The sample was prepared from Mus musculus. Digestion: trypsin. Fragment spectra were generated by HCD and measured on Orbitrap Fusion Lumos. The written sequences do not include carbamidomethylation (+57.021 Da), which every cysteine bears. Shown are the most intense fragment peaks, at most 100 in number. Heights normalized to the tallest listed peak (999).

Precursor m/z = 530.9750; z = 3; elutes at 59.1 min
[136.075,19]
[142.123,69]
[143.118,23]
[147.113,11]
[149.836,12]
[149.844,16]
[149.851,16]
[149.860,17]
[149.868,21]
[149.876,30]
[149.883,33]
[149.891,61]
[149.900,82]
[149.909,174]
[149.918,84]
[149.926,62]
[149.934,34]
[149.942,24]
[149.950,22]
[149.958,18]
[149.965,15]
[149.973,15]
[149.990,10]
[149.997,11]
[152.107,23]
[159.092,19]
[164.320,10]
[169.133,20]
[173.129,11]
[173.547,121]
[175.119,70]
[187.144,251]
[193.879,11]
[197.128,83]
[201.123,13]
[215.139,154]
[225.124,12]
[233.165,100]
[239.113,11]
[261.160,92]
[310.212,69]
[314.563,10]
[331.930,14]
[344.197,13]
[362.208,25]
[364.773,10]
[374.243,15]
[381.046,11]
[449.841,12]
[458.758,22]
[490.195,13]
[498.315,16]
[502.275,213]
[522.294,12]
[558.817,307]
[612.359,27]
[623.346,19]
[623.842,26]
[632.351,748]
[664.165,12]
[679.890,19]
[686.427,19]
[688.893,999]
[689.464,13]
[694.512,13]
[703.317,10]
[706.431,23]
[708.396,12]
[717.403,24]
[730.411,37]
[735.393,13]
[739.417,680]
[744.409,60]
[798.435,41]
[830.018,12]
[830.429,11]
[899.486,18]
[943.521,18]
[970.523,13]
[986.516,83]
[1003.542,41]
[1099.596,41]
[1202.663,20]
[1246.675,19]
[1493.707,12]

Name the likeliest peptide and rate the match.
ITIFLSTWNALRR
ID confidence: 99%

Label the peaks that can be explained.
175.119 y1; 458.758 y7++; 1003.542 y8; 502.275 y8++; 558.817 y9++; 632.351 y10++; 688.893 y11++; 739.417 y12++; 215.139 b2; 498.315 y4-NH3; 612.359 y5-NH3; 798.435 y6-NH3; 899.486 y7-NH3; 986.516 y8-NH3; 1099.596 y9-NH3; 1246.675 y10-NH3; 623.346 y10-H2O++; 623.842 y10-NH3++; 679.890 y11-H2O++; 730.411 y12-H2O++; 197.128 b2-H2O; 310.212 b3-H2O; 187.144 a2; 173.129 int LS-CO; 201.123 int LS; 233.165 int IF-CO; 261.160 int IF; 344.197 int TIF-H2O; 362.208 int TIF; 374.243 int IFL; 159.092 immonium W

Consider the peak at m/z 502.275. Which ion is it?
At m/z 502.275 the ion is y8++, which denotes the last 8 residues (STWNALRR), charge 2+.

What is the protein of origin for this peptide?
E3 ubiquitin-protein ligase RNF213 (Rnf213, E9Q555), residues 4772 to 4784; number of other genes with the same peptide: 1.

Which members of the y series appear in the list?
y1, y7, y8, y9, y10, y11 and y12.